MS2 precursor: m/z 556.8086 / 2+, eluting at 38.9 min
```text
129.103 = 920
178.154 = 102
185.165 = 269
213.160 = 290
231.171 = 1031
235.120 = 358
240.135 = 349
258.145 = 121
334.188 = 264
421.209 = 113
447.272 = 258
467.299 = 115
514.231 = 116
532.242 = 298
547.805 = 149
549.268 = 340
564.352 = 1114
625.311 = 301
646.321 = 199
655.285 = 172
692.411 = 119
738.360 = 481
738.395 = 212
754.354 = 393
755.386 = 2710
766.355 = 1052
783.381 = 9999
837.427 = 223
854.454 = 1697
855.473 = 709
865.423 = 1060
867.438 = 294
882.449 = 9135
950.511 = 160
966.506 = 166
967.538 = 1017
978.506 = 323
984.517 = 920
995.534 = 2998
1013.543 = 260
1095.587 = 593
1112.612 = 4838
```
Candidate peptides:
1. KEYQPHVIV (confidence 99%)
Modifications: none | Monoisotopic mass: 1111.6026 Da | Precursor error: +0.0 ppm | Species: Homo sapiens | Neutral mass: 1111.603 Da | Stretches of unproven order: none
Assignments: 213.160 y2-H2O | 231.171 y2 | 235.120 int. PH | 240.135 b2-H2O | 258.145 b2 | 334.188 int. PHV | 421.209 b3 | 447.272 int. PHVI | 467.299 y4 | 532.242 b4-NH3 | 547.805 precursor-H2O 2+ | 549.268 b4 | 564.352 y5 | 646.321 b5 | 692.411 y6 | 755.386 a6 | 766.355 b6-NH3 | 783.381 b6 | 854.454 a7 | 855.473 y7 | 865.423 b7-NH3 | 882.449 b7 | 966.506 y8-H2O | 967.538 a8 | 978.506 b8-NH3 | 984.517 y8 | 995.534 b8 | 1112.612 precursor

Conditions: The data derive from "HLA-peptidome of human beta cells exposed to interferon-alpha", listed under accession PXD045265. Taxonomy: Homo sapiens. Experimental condition: strain: ECN90 beta-cell line; material: pancreatic beta cells; treatment: interferon-alpha; fraction: odd HPLC fractions pool. Enzyme field: none; sample not digested. Recorded on Q Exactive HF.